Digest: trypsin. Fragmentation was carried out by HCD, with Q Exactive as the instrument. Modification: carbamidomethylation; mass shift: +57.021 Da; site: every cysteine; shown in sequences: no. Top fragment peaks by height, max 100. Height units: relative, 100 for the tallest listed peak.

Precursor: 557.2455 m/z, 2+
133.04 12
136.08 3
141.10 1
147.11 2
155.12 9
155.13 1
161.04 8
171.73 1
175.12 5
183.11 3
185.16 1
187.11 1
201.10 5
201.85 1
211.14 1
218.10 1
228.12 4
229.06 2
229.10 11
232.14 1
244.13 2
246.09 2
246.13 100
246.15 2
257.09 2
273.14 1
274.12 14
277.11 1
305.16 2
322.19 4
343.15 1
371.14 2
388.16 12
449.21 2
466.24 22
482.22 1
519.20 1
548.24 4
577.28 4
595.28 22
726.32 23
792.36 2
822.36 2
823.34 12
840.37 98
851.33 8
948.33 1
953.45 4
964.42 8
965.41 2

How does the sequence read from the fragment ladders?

Converting the precursor at m/z 557.2455 (2+) to neutral mass gives 1112.476 Da.

The y series goes from the C-terminus, and its starting value is water plus a proton (19.018):
y1 175.12: +156.10 = R
y2 322.19: +147.07 = F
y4 466.24: +144.05 = a gap that fits G + S (order open)
y5 595.28: +129.04 = E
y6 726.32: +131.04 = M
y7 840.37: +114.05 = N
y8 953.45: +113.08 = L/I
The last y ion falls 160.03 short of MH+, which corresponds to C(+57.02)

In the b series, reading runs from the N-terminus and begins at a proton (1.007):
b2 274.12: +273.11 = a gap that fits C(+57.02) + L/I, or S + W (order open)
b3 388.16: +114.04 = N

Together the steps give CLNME[gap 144.05]FR, with each open stretch written as its mass. L = Leu or Ile.

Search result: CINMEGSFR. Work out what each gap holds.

144.05: GS, 144.053 by calculation
The peptide's calculated mass is 1112.474 Da.

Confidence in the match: very strong
Labelled peaks: 133.04 -> a1, 175.12 -> y1, 246.13 -> a2, 274.12 -> b2, 305.16 -> y2-NH3, 322.19 -> y2, 371.14 -> b3-NH3, 388.16 -> b3, 449.21 -> y4-NH3, 466.24 -> y4, 548.24 -> precursor-H2O++, 577.28 -> y5-H2O, 595.28 -> y5, 726.32 -> y6, 822.36 -> y7-H2O, 823.34 -> y7-NH3, 840.37 -> y7, 953.45 -> y8